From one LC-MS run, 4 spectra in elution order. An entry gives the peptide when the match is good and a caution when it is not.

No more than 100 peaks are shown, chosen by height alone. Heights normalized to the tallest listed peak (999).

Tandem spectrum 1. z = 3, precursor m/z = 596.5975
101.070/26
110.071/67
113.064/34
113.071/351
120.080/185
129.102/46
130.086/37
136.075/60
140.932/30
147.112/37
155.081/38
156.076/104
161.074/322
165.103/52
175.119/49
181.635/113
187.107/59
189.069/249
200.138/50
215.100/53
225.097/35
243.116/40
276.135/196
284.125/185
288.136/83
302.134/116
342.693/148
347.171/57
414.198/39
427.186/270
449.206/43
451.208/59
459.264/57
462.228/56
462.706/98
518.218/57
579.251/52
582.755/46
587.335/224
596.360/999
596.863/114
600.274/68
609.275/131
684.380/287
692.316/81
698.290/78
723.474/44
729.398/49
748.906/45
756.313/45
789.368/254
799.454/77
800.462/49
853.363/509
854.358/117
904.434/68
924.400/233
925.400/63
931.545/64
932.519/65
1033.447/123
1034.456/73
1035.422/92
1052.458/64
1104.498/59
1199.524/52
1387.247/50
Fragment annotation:
- Q immonium, 101.070
- H immonium, 110.071
- F immonium, 120.080
- y1, 156.076
- a2, 161.074
- internal SV, 187.107
- b2, 189.069
- internal FQ, 276.135
- internal VDS-18, 284.125
- b3, 288.136
- internal VDS, 302.134
- internal FQA, 347.171
- y8^2+, 427.186
- internal DSVF, 449.206
- y4, 451.208
- y9^2+, 462.706
- y10-17^2+, 518.218
- y11^2+, 600.274
- y6, 609.275
- y7-64, 692.316
- y7, 756.313
- y8-64, 789.368
- y8, 853.363
- y8 13C, 854.358
- y9, 924.400
- y9 13C, 925.400
- y10-17, 1035.422
- y10, 1052.458
- y11, 1199.524
Best hit: GMVDSVFQAPM(ox)GTGTHH - near certain, 99%

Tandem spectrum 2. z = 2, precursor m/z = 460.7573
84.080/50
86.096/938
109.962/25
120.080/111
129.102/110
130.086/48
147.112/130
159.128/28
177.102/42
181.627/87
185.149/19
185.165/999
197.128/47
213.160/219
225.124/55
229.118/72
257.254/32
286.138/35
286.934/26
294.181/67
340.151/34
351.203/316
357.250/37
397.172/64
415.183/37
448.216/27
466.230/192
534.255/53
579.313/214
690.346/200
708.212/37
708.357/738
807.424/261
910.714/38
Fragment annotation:
- K-17 immonium, 84.080
- L/I immonium, 86.096
- F immonium, 120.080
- y1-18, 129.102
- y1-17, 130.086
- y1, 147.112
- a2, 185.165
- b2, 213.160
- internal VE, 229.118
- internal LDG, 286.138
- y2, 294.181
- y3, 351.203
- internal ELDG, 415.183
- y4-18, 448.216
- y4, 466.230
- y5, 579.313
- y6-18, 690.346
- y6, 708.357
- y7, 807.424
Best hit: LVELDGFK - near certain, 99%

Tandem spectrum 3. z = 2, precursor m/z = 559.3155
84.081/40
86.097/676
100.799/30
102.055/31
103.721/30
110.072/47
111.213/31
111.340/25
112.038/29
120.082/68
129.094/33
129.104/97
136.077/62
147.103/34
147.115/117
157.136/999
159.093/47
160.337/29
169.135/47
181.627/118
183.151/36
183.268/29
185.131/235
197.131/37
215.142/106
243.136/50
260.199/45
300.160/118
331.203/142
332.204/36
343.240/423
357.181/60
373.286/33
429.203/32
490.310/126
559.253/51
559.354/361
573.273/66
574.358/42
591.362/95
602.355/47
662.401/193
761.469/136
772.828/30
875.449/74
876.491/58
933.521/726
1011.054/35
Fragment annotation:
- K-17 immonium, 84.081
- L/I immonium, 86.097
- F immonium, 120.082
- y1-18, 129.104
- y1, 147.115
- a2, 157.136
- internal PV-28, 169.135
- b2, 185.131
- internal PV, 197.131
- y3, 343.240
- b4, 357.181
- y4, 490.310
- y5, 591.362
- y6, 662.401
- y7, 761.469
- y8, 876.491
- y9, 933.521
Best hit: AIGDVATFPVK - near certain, 99%

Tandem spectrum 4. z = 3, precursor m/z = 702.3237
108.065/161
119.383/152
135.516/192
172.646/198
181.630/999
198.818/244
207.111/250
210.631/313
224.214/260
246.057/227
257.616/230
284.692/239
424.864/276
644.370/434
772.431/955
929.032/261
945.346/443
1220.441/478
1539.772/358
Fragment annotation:
- y5, 644.370
- y6, 772.431
- b8, 945.346
- b11, 1220.441
Best hit: DDVHESFDAM(ox)GLQENLLR - toss-up, 60%

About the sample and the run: Source organism: Arabidopsis thaliana. Experimental condition: genotype: DCS2 overexpression (YFP tag); treatment: immunoprecipitation bait DCS2 (YFP tag). Protease used: trypsin. Which instrument and fragmentation? Orbitrap Fusion and HCD.